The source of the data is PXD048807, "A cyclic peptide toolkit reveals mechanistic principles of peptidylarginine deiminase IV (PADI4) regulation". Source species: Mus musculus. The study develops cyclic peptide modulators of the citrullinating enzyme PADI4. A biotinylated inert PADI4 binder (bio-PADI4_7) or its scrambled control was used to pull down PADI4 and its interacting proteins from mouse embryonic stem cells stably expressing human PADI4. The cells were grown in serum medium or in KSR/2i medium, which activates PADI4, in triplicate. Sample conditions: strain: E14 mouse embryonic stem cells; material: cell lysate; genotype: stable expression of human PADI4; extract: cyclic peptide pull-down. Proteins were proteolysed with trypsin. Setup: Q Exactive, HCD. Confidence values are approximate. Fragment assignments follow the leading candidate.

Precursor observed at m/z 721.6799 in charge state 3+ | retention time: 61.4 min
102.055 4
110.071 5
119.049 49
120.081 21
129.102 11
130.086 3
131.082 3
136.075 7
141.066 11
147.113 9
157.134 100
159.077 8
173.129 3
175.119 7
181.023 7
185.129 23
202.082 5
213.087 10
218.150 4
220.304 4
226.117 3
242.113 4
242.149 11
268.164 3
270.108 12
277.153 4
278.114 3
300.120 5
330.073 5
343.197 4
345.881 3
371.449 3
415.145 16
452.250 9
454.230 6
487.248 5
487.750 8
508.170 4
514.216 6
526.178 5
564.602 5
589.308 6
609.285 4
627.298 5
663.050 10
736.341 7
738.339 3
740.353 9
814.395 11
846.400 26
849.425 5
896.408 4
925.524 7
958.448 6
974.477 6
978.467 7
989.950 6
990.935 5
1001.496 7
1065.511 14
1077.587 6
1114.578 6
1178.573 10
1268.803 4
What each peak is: 147.113 is y1 +K | 218.150 is y2 +A | 452.250 is y4 +SF | 589.308 is y5 +H | 736.341 is y6 +M[Oxidation] | 849.425 is y7 +I | 978.467 is y8 +E | 1065.511 is y9 +S | 1178.573 is y10 +L | 740.353 is y13^2 +SDV | 846.400 is y15^2 +PD | 989.950 is y18^2 +GTE | 185.129 is b2 +AI | 242.149 is b3 +G | 343.197 is b4 +T | 129.102 is y1-18 | 130.086 is y1-17 | 1001.496 is y9-64 | 814.395 is y15-64^2 | 454.230 is b5-18 | 157.134 is a2 | 131.082 is internal-GT-28 | 141.066 is internal-GT-18 | 159.077 is internal-GT | 213.087 is internal-PD | 300.120 is internal-PDS | 415.145 is internal-PDSD | 514.216 is internal-PDSDV | 627.298 is internal-PDSDVL | 102.055 is Imm-E | 110.071 is Imm-H | 120.081 is Imm-F
Match: AIGTEPDSDVLSEIM[Oxidation]HSFAK, probability 99%
PTMs: oxidation on M15 | Formula: C93H147N23O34S | Share of listed intensity explained: 65% | Bond coverage: 14 of 19 | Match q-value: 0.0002 | Protein match: Importin-5 (Ipo5, Q8BKC5) | Position in protein: 756-775 | Taxon: Mus musculus